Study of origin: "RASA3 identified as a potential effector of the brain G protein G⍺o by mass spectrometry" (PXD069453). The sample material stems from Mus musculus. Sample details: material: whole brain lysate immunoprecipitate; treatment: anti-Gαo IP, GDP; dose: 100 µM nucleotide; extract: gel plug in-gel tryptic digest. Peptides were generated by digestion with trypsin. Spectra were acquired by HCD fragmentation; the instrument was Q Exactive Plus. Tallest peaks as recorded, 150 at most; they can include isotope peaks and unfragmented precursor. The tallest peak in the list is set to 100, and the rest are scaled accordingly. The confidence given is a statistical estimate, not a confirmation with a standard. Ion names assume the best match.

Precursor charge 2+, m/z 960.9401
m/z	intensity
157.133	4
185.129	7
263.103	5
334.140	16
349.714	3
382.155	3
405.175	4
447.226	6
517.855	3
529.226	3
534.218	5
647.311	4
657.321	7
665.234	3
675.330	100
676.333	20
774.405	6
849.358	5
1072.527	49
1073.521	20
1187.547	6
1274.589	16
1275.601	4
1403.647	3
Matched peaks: y7 675.330; y8 774.405; y11 1072.527; y12 1187.547; y13 1274.589; y14 1403.647; b2 185.129; b4 447.226; b6 647.311; b8 849.358; y7-H2O 657.321; a2 157.133; internal FD 263.103; internal AFD 334.140; internal AFDA 405.175; internal PGSGTE 529.226; y7 isotope 676.333; y13 isotope 1275.601
Interpretation: IAFDAESDPSNVPGSGTEK (very likely, 90%)
PTMs: none
Formula: C81H125N21O33
Error: -4.8 ppm
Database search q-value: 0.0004
Species: Mus musculus